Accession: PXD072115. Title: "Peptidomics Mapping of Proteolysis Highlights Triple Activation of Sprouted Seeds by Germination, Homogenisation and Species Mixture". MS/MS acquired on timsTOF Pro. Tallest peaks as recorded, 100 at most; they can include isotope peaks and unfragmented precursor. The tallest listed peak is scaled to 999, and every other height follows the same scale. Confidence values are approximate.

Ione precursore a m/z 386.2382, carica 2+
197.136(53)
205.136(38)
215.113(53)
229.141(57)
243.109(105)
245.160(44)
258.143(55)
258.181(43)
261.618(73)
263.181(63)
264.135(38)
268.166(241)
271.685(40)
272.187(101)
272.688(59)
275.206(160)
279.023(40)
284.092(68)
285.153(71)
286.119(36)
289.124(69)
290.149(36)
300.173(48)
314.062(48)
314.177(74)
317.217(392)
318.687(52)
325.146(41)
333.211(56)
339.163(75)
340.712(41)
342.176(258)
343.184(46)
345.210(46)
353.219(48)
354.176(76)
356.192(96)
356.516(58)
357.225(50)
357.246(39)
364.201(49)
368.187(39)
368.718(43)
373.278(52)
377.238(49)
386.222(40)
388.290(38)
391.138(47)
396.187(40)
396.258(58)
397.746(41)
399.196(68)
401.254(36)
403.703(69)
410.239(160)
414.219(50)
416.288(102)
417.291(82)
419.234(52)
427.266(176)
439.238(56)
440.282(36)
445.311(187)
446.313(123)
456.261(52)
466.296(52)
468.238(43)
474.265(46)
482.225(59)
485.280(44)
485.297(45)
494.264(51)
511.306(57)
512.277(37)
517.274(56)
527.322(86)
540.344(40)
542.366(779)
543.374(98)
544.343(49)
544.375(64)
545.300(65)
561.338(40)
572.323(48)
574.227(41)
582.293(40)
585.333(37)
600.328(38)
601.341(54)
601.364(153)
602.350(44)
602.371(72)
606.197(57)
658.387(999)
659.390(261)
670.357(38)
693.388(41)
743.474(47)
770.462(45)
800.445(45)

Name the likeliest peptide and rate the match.
1) LGGQVLGK: confident, 99%

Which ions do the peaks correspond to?
y7 (658.387); y3 (317.217); y7+i (659.390); internal GGQV (342.176); y6 (601.364); internal GGQ (243.109); y4 (416.288); b4 (356.192); y5-NH3 (527.322); b4-NH3 (339.163); y6+i (602.371); internal GQV (285.153); precursor-H2O^2 (377.238); y5 (544.343)

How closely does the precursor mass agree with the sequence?
The computed m/z is 386.2398; the error is therefore -4.1 ppm.

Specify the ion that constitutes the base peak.
The ion observed at m/z 658.387 is y7. It represents the last 7 residues (GGQVLGK), charge 1+.

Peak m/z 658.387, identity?
m/z 658.387 represents y7, namely the last 7 residues (GGQVLGK), charge 1+.